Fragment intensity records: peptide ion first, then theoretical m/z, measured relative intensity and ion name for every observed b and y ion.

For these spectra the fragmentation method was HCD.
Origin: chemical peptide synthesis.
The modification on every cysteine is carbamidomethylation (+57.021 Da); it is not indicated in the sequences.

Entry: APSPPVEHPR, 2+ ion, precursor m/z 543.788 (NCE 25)
(416.227 : 100) <y(7) 2+>
(459.743 : 28) <y(8) 2+>
(918.479 : 20) <y(8)>
(508.270 : 18) <y(9) 2+>
(831.447 : 17) <y(7)>
(734.394 : 16) <y(6)>
(169.097 : 9) <b(2)>
(256.129 : 8) <b(3)>
(272.172 : 4) <y(2)>
(353.182 : 3) <b(4)>
(367.701 : 3) <y(6) 2+>
(409.231 : 3) <y(3)>
(815.405 : 3) <b(8)>
(538.273 : 2) <y(4)>
(678.346 : 2) <b(7)>
(637.342 : 1) <y(5)>

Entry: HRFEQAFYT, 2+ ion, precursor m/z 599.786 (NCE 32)
(385.191 : 100) <b(6) 2+>
(916.442 : 91) <b(7)>
(769.374 : 89) <b(6)>
(349.672 : 47) <b(5) 2+>
(458.725 : 29) <b(7) 2+>
(283.129 : 26) <y(2)>
(698.337 : 19) <b(5)>
(120.066 : 12) <y(1)>
(570.278 : 12) <b(4)>
(294.167 : 7) <b(2)>
(540.257 : 7) <b(8) 2+>
(1079.506 : 4) <b(8)>

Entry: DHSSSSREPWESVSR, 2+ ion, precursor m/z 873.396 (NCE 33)
(815.882 : 100) <y(14) 2+>
(253.093 : 16) <b(2)>
(448.251 : 11) <y(4)>
(860.426 : 11) <y(7)>
(175.119 : 9) <y(1)>
(989.469 : 5) <y(8)>
(1298.540 : 5) <b(11)>
(340.125 : 4) <b(3)>
(886.365 : 4) <b(8)>
(757.322 : 3) <b(7)>
(262.151 : 2) <y(2)>
(577.294 : 2) <y(5)>
(693.289 : 2) <b(12) 2+>
(747.353 : 2) <y(13) 2+>
(703.837 : 1) <y(12) 2+>
(1169.497 : 1) <b(10)>
(1385.572 : 1) <b(12)>

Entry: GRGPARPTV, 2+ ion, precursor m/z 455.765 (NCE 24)
(697.399 : 100) <y(7)>
(298.175 : 71) <b(6) 2+>
(214.130 : 46) <b(2)>
(316.187 : 42) <y(3)>
(397.225 : 29) <b(8) 2+>
(640.378 : 21) <y(6)>
(349.203 : 17) <y(7) 2+>
(595.342 : 17) <b(6)>
(271.151 : 8) <b(3)>
(320.692 : 8) <y(6) 2+>
(439.241 : 8) <b(5)>
(472.288 : 4) <y(4)>

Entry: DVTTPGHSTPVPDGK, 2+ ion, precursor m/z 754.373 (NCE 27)
(1092.532 : 100) <b(11)>
(416.214 : 99) <y(4)>
(1091.548 : 78) <y(11)>
(546.278 : 67) <y(11) 2+>
(647.325 : 32) <y(13) 2+>
(204.134 : 24) <y(2)>
(896.411 : 16) <b(9)>
(596.801 : 15) <y(12) 2+>
(612.335 : 14) <y(6)>
(215.103 : 13) <b(2)>
(316.150 : 13) <b(3)>
(800.415 : 13) <y(8)>
(1304.612 : 13) <b(13)>
(708.331 : 11) <b(7)>
(696.859 : 9) <y(14) 2+>
(713.383 : 7) <y(7)>
(795.363 : 7) <b(8)>
(147.113 : 6) <y(1)>
(319.161 : 6) <y(3)>
(994.495 : 6) <y(10)>

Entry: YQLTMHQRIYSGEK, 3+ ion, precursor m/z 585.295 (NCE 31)
(731.877 : 100) <y(12) 2+>
(675.335 : 42) <y(11) 2+>
(292.129 : 29) <b(2)>
(333.177 : 13) <y(3)>
(624.811 : 13) <y(10) 2+>
(795.906 : 13) <y(13) 2+>
(147.113 : 11) <y(1)>
(559.291 : 11) <y(9) 2+>
(420.209 : 5) <y(4)>
(583.272 : 5) <y(5)>
(276.155 : 4) <y(2)>
(490.762 : 4) <y(8) 2+>
(667.837 : 4) <b(10) 2+>
(980.516 : 4) <y(8)>
(405.213 : 3) <b(3)>
(696.356 : 3) <y(6)>
(852.457 : 3) <y(7)>
(804.385 : 2) <b(13) 2+>
(1117.575 : 2) <y(9)>
(426.732 : 1) <y(7) 2+>
(529.764 : 1) <b(8) 2+>
(586.306 : 1) <b(9) 2+>
(1248.615 : 1) <y(10)>

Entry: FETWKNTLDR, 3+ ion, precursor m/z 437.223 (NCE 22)
(517.275 : 100) <y(8) 2+>
(581.796 : 28) <y(9) 2+>
(277.118 : 25) <b(2)>
(466.751 : 11) <y(7) 2+>
(618.321 : 8) <y(5)>
(403.230 : 7) <y(3)>
(373.711 : 6) <y(6) 2+>
(504.278 : 6) <y(4)>
(290.146 : 5) <y(2)>
(746.416 : 5) <y(6)>
(175.119 : 3) <y(1)>
(378.166 : 3) <b(3)>
(454.219 : 1) <b(7) 2+>

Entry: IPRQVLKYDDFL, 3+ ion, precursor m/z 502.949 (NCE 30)
(614.838 : 100) <b(10) 2+>
(132.102 : 61) <y(1)>
(707.456 : 43) <b(6)>
(688.372 : 39) <b(11) 2+>
(557.324 : 36) <b(9) 2+>
(697.377 : 27) <y(11) 2+>
(594.372 : 26) <b(5)>
(835.551 : 10) <b(7)>
(279.170 : 7) <y(2)>
(418.279 : 7) <b(7) 2+>
(499.811 : 7) <b(8) 2+>
(495.304 : 5) <b(4)>
(1113.641 : 4) <b(9)>
(297.690 : 3) <b(5) 2+>
(354.232 : 2) <b(6) 2+>
(367.245 : 2) <b(3)>
(800.383 : 2) <y(6)>
(211.144 : 1) <b(2)>

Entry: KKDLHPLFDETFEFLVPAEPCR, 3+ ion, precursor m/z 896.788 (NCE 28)
(729.335 : 100) <y(6)>
(930.980 : 33) <b(15) 2+>
(980.514 : 33) <b(16) 2+>
(874.438 : 28) <b(14) 2+>
(828.403 : 22) <y(7)>
(800.904 : 18) <b(13) 2+>
(365.171 : 16) <y(6) 2+>
(622.367 : 10) <b(5)>
(941.487 : 10) <y(8)>
(432.202 : 8) <y(3)>
(1088.556 : 8) <y(9)>
(632.282 : 4) <y(5)>
(736.383 : 4) <b(12) 2+>
(129.102 : 3) <b(2) 2+>
(175.119 : 3) <y(1)>
(1217.598 : 3) <y(10)>
(414.705 : 2) <y(7) 2+>
(561.245 : 2) <y(4)>
(662.848 : 2) <b(11) 2+>
(372.224 : 1) <b(3)>
(485.308 : 1) <b(4)>
(612.325 : 1) <b(10) 2+>

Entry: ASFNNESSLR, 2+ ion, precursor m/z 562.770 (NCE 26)
(819.396 : 100) <y(7)>
(483.736 : 78) <y(8) 2+>
(705.353 : 61) <y(6)>
(462.267 : 59) <y(4)>
(966.464 : 37) <y(8)>
(591.310 : 33) <y(5)>
(375.235 : 27) <y(3)>
(159.076 : 21) <b(2)>
(527.252 : 21) <y(9) 2+>
(175.119 : 17) <y(1)>
(288.203 : 15) <y(2)>
(410.201 : 9) <y(7) 2+>
(420.188 : 6) <b(4)>
(1053.496 : 6) <y(9)>
(534.231 : 5) <b(5)>
(306.145 : 4) <b(3)>
(663.273 : 4) <b(6)>
(950.421 : 3) <b(9)>

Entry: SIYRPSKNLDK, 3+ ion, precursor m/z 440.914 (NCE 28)
(560.809 : 100) <y(9) 2+>
(617.362 : 8) <y(5)>
(147.113 : 5) <y(1)>
(201.123 : 5) <b(2)>
(262.140 : 4) <y(2)>
(801.446 : 4) <y(7)>
(479.277 : 3) <y(8) 2+>
(489.267 : 2) <y(4)>
(375.224 : 1) <y(3)>
(473.759 : 1) <b(8) 2+>
(587.814 : 1) <b(10) 2+>